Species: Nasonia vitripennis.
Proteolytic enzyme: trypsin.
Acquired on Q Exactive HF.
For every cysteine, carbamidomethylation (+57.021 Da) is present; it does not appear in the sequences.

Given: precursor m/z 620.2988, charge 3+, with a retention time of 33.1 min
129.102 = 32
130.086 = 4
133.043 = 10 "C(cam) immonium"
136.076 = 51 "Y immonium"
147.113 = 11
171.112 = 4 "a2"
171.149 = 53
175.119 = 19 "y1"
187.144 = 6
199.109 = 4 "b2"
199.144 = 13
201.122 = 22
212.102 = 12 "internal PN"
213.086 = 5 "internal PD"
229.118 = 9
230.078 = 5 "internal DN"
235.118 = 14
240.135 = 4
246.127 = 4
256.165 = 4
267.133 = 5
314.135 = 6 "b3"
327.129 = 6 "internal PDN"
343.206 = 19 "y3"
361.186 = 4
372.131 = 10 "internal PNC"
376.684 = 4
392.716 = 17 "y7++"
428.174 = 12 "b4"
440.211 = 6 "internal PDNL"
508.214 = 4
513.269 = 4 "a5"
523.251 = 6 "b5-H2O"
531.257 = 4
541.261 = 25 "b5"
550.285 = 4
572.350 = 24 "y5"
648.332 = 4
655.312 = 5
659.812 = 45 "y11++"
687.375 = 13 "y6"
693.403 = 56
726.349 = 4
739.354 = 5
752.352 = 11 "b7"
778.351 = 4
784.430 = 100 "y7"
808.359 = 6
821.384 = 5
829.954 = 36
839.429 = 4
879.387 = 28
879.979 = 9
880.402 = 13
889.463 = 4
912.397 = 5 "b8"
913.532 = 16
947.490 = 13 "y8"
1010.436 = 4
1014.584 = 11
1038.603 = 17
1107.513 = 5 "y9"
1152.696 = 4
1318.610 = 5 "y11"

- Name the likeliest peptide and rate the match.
  TPDNLPNCYPDTKPAR [0.99]

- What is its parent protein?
  Lipid droplet-associated hydrolase (A0A7M7QSA3), residues 86 to 101.